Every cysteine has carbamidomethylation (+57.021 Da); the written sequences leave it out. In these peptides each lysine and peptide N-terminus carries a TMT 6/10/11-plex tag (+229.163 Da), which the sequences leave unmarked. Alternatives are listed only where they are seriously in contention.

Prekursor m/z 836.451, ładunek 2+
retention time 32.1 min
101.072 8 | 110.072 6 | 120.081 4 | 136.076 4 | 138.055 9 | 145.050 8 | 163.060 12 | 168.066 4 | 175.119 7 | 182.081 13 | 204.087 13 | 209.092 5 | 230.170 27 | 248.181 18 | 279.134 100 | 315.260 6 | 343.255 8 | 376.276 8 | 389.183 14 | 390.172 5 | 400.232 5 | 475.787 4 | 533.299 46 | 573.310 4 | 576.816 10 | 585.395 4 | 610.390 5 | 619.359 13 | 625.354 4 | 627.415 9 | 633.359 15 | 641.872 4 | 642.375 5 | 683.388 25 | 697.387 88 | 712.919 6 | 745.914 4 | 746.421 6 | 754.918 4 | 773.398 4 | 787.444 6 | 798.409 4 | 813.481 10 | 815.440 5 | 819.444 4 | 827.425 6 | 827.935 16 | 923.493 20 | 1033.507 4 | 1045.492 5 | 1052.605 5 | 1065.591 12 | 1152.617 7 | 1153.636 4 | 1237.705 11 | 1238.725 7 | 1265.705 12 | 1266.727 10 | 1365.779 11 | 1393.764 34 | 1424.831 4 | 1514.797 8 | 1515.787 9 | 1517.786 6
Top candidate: IQRPPEDSIQPY (99%)
Monoisotopic mass: 1670.8831 Da
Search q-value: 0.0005
Protein match: UTP--glucose-1-phosphate uridylyltransferase (Ugp2, A0A9K3Y8H8)
Residues: 78-89
Species: Rattus norvegicus
Neutral mass: 1670.887 Da
Cleavage: one end was not made by the enzyme
Peak identities:
101.072 8 <imm Q> | 110.072 6 <?> | 120.081 4 <?> | 136.076 4 <imm Y> | 138.055 9 <?> | 145.050 8 <?> | 163.060 12 <?> | 168.066 4 <?> | 175.119 7 <?> | 182.081 13 <y1> | 204.087 13 <?> | 209.092 5 <?> | 230.170 27 <intact tag> | 248.181 18 <?> | 279.134 100 <y2> | 315.260 6 <a1> | 343.255 8 <b1> | 376.276 8 <?> | 389.183 14 <y3-H2O> | 390.172 5 <?> | 400.232 5 <?> | 475.787 4 <b6++> | 533.299 46 <b7++> | 573.310 4 <?> | 576.816 10 <b8++> | 585.395 4 <?> | 610.390 5 <b3-NH3> | 619.359 13 <?> | 625.354 4 <?> | 627.415 9 <b3> | 633.359 15 <b9++> | 641.872 4 <?> | 642.375 5 <?> | 683.388 25 <?> | 697.387 88 <b10++> | 712.919 6 <?> | 745.914 4 <b11++> | 746.421 6 <b11++ 13C> | 754.918 4 <?> | 773.398 4 <?> | 787.444 6 <?> | 798.409 4 <?> | 813.481 10 <?> | 815.440 5 <?> | 819.444 4 <?> | 827.425 6 <?> | 827.935 16 <p-NH3++> | 923.493 20 <?> | 1033.507 4 <?> | 1045.492 5 <y9> | 1052.605 5 <?> | 1065.591 12 <b7> | 1152.617 7 <b8> | 1153.636 4 <?> | 1237.705 11 <a9> | 1238.725 7 <?> | 1265.705 12 <b9> | 1266.727 10 <?> | 1365.779 11 <a10> | 1393.764 34 <b10> | 1424.831 4 <?> | 1514.797 8 <?> | 1515.787 9 <?> | 1517.786 6 <?>

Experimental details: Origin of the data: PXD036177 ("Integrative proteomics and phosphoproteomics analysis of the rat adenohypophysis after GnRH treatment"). Taxon: Rattus norvegicus. Sample details: material: adenohypophysis; multiplexed conditions: negative control and GnRH (gonadorelin) treated. Protease: trypsin. The spectra come from Q Exactive HF, and fragmentation was by HCD.